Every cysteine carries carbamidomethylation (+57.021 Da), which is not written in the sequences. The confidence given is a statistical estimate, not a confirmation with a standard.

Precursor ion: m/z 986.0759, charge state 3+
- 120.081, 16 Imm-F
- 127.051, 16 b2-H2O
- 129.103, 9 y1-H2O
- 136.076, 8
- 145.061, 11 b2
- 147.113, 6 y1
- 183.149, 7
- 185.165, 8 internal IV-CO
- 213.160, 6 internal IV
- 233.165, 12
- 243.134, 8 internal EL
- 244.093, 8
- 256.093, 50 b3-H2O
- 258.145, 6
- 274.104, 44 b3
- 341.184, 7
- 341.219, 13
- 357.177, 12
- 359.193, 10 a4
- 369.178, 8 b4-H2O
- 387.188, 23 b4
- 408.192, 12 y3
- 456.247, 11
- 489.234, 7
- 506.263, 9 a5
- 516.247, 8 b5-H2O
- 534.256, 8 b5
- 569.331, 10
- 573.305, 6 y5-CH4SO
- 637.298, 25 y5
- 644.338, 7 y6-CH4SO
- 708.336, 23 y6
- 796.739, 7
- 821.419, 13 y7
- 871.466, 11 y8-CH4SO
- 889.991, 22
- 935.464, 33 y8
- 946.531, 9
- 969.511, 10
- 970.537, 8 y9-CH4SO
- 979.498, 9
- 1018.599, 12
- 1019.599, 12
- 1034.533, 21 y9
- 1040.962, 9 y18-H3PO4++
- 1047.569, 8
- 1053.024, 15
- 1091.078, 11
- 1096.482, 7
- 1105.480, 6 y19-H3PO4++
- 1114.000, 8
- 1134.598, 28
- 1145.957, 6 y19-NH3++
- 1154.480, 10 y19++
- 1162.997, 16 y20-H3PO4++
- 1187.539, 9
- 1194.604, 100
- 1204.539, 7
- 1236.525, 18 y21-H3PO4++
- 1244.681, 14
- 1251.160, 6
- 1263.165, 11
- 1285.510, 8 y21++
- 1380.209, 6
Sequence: GSELFDESNS(ph)DHFS(ph)PIVNLATQNM(ox)K (prob. 50%); alternatively GSELFDES(ph)NSDHFS(ph)PIVNLATQNM(ox)K (prob. 45%)
Protein match: Protein SOSEKI 3 (SOK3, Q8GYT8)
Residues: 118-142
Protein's organism: Arabidopsis thaliana
Precursor neutral mass: 2955.206 Da

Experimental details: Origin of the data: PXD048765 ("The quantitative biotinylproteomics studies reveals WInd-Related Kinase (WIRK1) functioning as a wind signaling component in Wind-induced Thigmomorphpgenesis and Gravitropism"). The sample material stems from Arabidopsis thaliana. Sample conditions: material: aerial parts; treatment: wind 4 m/s for 5 min; genotype: MKK1-TurboID transgenic. Instrument: Orbitrap Fusion Lumos.